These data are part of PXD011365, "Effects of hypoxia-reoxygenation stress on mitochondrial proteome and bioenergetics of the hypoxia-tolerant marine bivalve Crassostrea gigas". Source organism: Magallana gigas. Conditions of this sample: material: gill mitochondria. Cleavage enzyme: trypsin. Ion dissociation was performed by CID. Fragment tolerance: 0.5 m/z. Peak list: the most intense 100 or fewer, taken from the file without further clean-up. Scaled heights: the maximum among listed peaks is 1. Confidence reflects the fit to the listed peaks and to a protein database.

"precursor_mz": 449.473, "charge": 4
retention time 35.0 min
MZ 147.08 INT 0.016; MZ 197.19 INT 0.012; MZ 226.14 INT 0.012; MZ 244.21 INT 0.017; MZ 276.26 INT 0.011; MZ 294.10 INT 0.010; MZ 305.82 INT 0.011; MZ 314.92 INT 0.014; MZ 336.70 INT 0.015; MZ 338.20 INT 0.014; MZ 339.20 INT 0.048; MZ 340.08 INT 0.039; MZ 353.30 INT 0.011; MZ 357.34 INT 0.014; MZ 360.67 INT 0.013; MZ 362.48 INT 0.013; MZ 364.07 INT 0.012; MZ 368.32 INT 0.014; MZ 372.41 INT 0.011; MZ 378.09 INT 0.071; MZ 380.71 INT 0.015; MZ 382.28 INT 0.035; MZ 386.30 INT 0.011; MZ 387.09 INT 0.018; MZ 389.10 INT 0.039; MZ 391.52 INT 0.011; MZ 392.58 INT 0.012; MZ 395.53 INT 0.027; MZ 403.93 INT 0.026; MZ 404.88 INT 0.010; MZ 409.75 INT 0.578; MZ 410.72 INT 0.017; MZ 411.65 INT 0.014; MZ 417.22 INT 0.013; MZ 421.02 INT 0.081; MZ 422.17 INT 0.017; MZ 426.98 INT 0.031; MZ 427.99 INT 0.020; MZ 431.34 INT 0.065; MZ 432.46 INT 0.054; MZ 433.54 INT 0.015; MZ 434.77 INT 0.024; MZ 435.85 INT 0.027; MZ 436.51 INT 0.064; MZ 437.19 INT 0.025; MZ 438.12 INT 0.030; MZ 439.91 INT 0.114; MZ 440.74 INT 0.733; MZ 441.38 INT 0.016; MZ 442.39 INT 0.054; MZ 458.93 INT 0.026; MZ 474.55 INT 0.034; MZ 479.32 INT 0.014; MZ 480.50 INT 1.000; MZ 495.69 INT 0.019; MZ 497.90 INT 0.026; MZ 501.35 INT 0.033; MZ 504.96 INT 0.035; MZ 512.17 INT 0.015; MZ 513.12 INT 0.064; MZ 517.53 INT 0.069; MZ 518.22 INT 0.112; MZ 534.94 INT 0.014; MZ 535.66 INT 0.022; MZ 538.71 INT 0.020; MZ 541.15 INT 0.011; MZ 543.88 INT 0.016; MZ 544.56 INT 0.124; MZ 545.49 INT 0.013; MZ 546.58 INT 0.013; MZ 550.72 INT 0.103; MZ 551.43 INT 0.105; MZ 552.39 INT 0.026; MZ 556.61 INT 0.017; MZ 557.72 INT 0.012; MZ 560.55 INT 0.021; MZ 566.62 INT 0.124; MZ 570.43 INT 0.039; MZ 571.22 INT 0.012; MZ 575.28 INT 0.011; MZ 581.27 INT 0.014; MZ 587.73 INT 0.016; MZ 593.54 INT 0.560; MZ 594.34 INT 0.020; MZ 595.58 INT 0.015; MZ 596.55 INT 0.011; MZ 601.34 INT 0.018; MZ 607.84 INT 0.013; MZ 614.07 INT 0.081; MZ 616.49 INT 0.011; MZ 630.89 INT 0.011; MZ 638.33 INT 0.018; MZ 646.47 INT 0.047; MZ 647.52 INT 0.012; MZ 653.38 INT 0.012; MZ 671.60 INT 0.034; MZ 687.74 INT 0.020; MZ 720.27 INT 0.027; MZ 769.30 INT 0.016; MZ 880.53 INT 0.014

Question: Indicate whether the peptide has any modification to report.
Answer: No, none to report.

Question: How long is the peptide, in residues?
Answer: Residue count: 15.

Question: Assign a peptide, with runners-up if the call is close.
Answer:
1. QDLPDSMKPHEIQEK (confident)

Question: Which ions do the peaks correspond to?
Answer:
339.20: b3-H2O
409.75: y10^3
421.02: b11-H2O^3
437.19: b4-NH3
440.74: y7^2
480.50: y12^3
504.96: y8^2
518.22: y13^3
551.43: b5-H2O
552.39: b5-H2O isotope
566.62: b10-H2O^2 or b10-NH3^2
570.43: y9^2
614.07: y10^2
646.47: y5
647.52: y5 isotope
671.60: y11^2